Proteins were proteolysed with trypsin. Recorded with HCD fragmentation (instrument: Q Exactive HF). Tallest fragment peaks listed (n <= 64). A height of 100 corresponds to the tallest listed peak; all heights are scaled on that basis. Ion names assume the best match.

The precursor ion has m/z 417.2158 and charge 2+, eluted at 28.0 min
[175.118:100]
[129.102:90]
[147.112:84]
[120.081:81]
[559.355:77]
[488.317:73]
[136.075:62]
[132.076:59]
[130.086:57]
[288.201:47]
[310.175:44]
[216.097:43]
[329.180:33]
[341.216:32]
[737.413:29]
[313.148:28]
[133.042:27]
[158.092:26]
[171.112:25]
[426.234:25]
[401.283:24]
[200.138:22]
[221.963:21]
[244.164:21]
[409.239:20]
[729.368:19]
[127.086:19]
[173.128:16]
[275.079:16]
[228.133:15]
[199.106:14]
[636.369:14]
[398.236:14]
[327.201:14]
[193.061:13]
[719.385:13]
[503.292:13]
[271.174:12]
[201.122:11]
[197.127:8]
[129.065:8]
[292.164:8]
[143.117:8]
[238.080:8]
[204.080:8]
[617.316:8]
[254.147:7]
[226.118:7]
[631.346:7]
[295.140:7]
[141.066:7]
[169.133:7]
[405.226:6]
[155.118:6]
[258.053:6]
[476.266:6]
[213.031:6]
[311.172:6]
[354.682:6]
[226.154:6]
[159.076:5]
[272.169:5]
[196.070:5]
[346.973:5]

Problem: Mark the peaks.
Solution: 175.118: y1; 288.201: y2; 401.283: y3; 488.317: y4; 559.355: y5; 719.385: y6; 275.079: b2; 158.092: y1-NH3; 271.174: y2-NH3; 258.053: b2-NH3; 133.042: immonium C(cam)

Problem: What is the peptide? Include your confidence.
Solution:
1. NC(+57.02)ASLLR 0.99

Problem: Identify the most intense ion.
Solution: Ion y1 is the peak at m/z 175.118: the last residue (R), charge 1+.

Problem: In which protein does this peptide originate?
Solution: Transcriptional repressor p66-beta (Gatad2b, Q8VHR5), residues 409 to 415.

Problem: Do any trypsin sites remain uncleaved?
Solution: No.